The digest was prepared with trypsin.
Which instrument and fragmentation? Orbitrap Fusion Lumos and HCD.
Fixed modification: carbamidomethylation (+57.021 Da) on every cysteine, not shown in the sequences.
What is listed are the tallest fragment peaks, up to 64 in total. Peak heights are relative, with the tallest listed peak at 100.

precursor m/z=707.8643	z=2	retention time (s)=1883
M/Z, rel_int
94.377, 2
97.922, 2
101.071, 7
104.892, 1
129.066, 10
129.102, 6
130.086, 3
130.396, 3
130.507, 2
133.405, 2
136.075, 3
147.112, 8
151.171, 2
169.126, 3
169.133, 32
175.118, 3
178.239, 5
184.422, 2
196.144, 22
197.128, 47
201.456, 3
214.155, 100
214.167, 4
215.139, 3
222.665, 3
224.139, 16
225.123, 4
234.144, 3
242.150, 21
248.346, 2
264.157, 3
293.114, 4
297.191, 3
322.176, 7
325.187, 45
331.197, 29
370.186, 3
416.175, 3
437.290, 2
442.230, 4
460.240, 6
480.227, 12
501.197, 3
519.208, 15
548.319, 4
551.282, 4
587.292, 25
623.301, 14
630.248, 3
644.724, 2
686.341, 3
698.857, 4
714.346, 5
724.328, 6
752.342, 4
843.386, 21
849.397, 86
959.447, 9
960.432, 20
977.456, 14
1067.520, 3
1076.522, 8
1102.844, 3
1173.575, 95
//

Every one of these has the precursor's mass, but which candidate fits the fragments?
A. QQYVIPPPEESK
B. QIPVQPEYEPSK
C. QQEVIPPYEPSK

B: QIPVQPEYEPSK. Matched b and y fragment ions: 3 for A, 12 for B and 5 for C.

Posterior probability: 99%
Annotation:
- a2, 214.155
- y10, 1173.575
- y7, 849.397
- int. PV, 197.128
- int. PVQ, 325.187
- int. PV-CO, 169.133
- y3, 331.197
- y10++, 587.292
- b2, 242.150
- y8-NH3, 960.432
- b2-H2O, 224.139
- int. PEYE, 519.208
- y8, 977.456
- y5, 623.301
- y8-H2O++, 480.227
- y8-H2O, 959.447
- y9, 1076.522
- y1, 147.112
- a1, 101.071
- b3-NH3, 322.176
- y1-H2O, 129.102
- y4, 460.240
- int. PVQPEY, 714.346
- y6, 752.342
- b5-H2O, 548.319
- b2-NH3, 225.123
- int. PVQPE, 551.282
- prec-H2O++, 698.857
- int. EY, 293.114
- y4-H2O, 442.230
- y1-NH3, 130.086
- immonium Y, 136.075
- y2, 234.144